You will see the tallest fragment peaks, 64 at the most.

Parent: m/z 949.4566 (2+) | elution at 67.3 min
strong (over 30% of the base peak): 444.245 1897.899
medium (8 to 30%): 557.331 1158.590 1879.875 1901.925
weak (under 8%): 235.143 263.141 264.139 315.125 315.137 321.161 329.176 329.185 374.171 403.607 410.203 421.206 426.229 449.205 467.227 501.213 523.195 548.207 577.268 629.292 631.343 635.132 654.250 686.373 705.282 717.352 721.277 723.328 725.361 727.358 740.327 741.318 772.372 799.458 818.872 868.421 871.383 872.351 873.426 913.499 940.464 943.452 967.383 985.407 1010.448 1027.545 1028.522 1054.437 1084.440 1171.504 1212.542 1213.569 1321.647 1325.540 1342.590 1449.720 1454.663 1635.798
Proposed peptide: YVGEQYMNNIELPEAK
Reliability: 0.99
Modifications: none
Chemical formula: C84H128N20O28S
Calculated monoisotopic mass: 1896.8928 Da
Intensity explained: 75%
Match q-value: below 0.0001
Taxon: Flavobacterium johnsoniae
Stretches of unproven order: Y1-V2, G3-E4, P13-K16
Identified fragments: a2 (235.14), b2 (263.14), y3-H2O (329.19), a4 (421.21), y4-H2O (426.23), y4 (444.25), b4 (449.21), int. YMNN (523.20), y5 (557.33), b5 (577.27), y6 (686.37), y12 2+ (725.36), b6 (740.33), y7 (799.46), b7 (871.38), y8 (913.50), precursor-H2O 2+ (940.46), b8-H2O (967.38), b8 (985.41), y9 (1027.55), y10 (1158.59), b10 (1212.54), y11 (1321.65), y12 (1449.72), b12 (1454.66), y14 (1635.80), precursor (1897.90)

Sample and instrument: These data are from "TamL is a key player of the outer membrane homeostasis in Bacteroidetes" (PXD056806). Sample from Flavobacterium johnsoniae. Enzymatic digestion was performed using trypsin. Instrument: timsTOF Pro.